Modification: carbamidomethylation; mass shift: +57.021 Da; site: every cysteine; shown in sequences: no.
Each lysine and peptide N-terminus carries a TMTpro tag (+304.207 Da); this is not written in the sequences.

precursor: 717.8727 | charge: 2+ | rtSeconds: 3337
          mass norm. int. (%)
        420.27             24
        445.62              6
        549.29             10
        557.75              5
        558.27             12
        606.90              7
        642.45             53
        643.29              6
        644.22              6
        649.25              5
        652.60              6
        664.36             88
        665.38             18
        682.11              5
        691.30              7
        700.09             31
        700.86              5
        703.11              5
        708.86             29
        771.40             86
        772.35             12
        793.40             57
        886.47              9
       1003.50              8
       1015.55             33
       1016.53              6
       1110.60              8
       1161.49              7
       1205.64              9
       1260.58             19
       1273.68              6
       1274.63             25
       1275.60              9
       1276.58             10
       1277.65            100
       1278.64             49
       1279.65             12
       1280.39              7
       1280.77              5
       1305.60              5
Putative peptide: DEDEPLSAVR [99%]
Matched intensity: 57%
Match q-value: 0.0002
Protein: Sorbitol-6-phosphate 2-dehydrogenase (KY5_4943c, A0A291QE23)
Protein's organism: Streptomyces formicae
Measured neutral mass: 1433.731 Da
Ions assigned: 642.45 [y6], 771.40 [y7], 886.47 [y8], 1015.55 [y9], 420.27 [b1], 549.29 [b2], 664.36 [b3], 793.40 [b4], 1003.50 [b6], 1161.49 [b8], 1260.58 [b9], 708.86 [parent-18^2], 643.29 [y6 isotope], 665.38 [b3 isotope], 772.35 [y7 isotope], 1016.53 [y9 isotope]

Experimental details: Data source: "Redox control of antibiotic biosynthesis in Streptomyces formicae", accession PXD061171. Origin (species): Streptomyces formicae. Conditions of this sample: material: whole-cell biomass; medium: SFM agar; time: 5 days growth. Protease used: trypsin. For these measurements the instrument was Orbitrap Eclipse and fragmentation was done by CID. Fragment masses are of low resolution, good to about 0.5 m/z.